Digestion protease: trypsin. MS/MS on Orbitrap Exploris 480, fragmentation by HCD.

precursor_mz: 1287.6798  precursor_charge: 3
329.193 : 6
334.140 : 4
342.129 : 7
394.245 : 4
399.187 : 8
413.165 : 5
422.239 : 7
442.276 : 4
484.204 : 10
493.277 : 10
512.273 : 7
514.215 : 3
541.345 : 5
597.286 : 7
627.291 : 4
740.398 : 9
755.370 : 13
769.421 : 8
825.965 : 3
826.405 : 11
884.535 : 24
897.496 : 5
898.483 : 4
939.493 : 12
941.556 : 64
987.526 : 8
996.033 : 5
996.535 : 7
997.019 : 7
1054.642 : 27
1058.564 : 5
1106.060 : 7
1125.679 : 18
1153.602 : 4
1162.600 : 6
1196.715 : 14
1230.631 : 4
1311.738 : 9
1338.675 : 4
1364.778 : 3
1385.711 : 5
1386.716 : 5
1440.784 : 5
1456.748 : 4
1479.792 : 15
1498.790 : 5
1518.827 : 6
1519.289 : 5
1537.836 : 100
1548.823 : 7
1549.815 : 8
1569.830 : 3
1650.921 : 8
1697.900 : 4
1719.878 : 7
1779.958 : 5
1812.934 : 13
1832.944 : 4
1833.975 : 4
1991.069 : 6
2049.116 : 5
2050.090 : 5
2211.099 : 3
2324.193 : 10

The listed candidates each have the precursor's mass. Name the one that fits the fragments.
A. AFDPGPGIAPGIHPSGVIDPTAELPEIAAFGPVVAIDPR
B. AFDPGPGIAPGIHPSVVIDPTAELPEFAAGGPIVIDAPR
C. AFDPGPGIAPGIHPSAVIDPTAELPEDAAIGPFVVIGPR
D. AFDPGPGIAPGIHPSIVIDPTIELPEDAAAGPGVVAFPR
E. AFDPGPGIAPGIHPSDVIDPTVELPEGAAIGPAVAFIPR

Option C, AFDPGPGIAPGIHPSAVIDPTAELPEDAAIGPFVVIGPR. For the b and y ions, the match counts are 5 for A, 4 for B, 27 for C, 4 for D and 4 for E.

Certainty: 99%
Peak assignments:
- 329.193: y3
- 442.276: y4
- 541.345: y5
- 394.245: y7²⁺
- 884.535: y8
- 941.556: y9
- 1054.642: y10
- 1125.679: y11
- 1196.715: y12
- 1311.738: y13
- 1440.784: y14
- 1537.836: y15
- 769.421: y15²⁺
- 1650.921: y16
- 825.965: y16²⁺
- 1779.958: y17
- 2049.116: y20
- 334.140: b3
- 755.370: b8
- 826.405: b9
- 1230.631: b13
- 1697.900: b18
- 1812.934: b19
- 2211.099: b23
- 1106.060: b23²⁺
- 2324.193: b24
- 1162.600: b24²⁺
- 1833.975: y18-NH3
- 997.019: b21-H2O²⁺
- 1153.602: b24-H2O²⁺
- 342.129: int. PED
- 399.187: int. PTAE
- 413.165: int. PEDA
- 422.239: int. PGPGI
- 484.204: int. PEDAA
- 493.277: int. PGPGIA
- 512.273: int. PTAEL
- 597.286: int. PEDAAI